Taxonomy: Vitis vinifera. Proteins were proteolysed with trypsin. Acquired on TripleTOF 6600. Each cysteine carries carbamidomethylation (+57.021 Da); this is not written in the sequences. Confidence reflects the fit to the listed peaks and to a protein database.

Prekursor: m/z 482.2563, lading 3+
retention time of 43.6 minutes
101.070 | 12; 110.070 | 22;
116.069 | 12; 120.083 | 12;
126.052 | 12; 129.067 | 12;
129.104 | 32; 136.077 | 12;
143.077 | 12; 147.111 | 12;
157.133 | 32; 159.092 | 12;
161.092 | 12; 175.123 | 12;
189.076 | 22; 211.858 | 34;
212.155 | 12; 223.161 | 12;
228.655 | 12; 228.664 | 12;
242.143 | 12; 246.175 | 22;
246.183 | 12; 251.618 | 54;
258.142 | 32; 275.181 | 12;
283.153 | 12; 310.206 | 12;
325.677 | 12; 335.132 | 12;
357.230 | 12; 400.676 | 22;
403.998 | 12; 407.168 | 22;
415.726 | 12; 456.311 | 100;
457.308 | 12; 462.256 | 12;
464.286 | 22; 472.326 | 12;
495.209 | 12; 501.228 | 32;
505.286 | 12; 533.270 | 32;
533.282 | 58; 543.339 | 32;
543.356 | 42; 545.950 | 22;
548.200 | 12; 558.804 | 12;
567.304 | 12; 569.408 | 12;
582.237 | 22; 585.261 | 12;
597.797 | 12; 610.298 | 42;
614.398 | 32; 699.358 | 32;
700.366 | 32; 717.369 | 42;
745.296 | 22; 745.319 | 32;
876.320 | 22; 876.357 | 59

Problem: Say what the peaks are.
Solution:
- 456.31: y4+
- 876.36: b7+
- 129.10: y1-H2O+
- 745.32: b6+
- 110.07: H immonium
- 582.24: b5+
- 136.08: Y immonium
- 147.11: y1+
- 228.66: y4++
- 246.18: y2+
- 457.31: y4+ isotope
- 495.21: b8++
- 569.41: y5+

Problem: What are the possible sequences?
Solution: TDIHDYMIPIVK
Probability correct: 99%

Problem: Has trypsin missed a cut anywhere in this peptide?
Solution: It has none.

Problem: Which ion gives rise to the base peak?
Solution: Peak m/z 456.311 -> y4+: the last 4 residues (PIVK), charge 1+.